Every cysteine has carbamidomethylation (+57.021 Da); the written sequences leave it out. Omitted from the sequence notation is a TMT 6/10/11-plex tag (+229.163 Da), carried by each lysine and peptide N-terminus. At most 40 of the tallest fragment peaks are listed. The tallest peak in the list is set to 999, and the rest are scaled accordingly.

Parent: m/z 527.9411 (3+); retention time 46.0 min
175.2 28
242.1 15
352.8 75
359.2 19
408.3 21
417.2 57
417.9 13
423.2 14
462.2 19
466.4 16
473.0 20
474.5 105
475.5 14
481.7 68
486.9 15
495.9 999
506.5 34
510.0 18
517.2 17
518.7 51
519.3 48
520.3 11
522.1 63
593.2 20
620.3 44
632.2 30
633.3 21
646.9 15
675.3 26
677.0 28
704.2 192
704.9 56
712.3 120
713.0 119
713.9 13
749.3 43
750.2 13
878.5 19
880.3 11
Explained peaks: 175.2 y1 +R, 352.8 y4++ +GKD, 417.2 y5++ +E, 481.7 y6++ +E, 620.3 b4, 749.3 b5 +E, 704.2 b9++, 408.3 y5-H2O++, 522.1 prec-H2O+++, 750.2 b5 iso1
Assignment: SSSEEEGKDR
Confidence: 99%
Not ruled out: -
Chemical formula: C58[13C]8H110N16[15N]2O26
Precursor error: -2.1 ppm
Matched intensity: 24%
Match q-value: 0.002
Protein: Emerin (Emd, Q63190)
Residues: 142-151
Measured neutral mass: 1580.801 Da
Specificity: one end was not made by the enzyme

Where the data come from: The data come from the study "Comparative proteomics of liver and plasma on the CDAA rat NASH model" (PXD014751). The biological source of the sample is Rattus norvegicus. Sample details: strain: Han Wistar (RjHan:WI); time: 12 weeks on diet; diet: CDAA and CSAA animals mixed in one TMT plex. Cleaved with trypsin. Fragmentation by CID; spectra measured on Orbitrap Fusion Lumos. Fragment m/z values are accurate only to about 0.5.